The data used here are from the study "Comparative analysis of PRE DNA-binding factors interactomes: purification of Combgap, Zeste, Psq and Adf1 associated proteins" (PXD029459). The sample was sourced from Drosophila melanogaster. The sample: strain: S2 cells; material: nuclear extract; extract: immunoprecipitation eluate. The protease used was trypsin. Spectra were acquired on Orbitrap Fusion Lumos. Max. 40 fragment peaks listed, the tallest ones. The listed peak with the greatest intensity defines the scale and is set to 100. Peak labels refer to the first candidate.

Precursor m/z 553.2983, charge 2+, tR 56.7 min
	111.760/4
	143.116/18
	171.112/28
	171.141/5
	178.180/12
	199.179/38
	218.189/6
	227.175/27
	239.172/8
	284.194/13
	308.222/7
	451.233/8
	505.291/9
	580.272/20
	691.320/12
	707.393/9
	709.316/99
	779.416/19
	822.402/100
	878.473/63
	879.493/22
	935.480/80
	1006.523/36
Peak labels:
451.233  y3 +FER
580.272  y4 +E
709.316  y5 +E
822.402  y6 +L
935.480  y7 +L
1006.523  y8 +A
171.112  b2 +VA
284.194  b3 +L
143.116  a2
199.179  int(LL-CO)
227.175  int(LL)
First choice: VALLEEFER [0.99]
Modifications: none; Calculated monoisotopic mass: 1104.5815 Da; Matched intensity: 73%; Backbone bonds with an ion: 6 of 8; Source protein: SD09427p (U4-U6-60K, Q9VVI0); Order taken from the database: F7-R9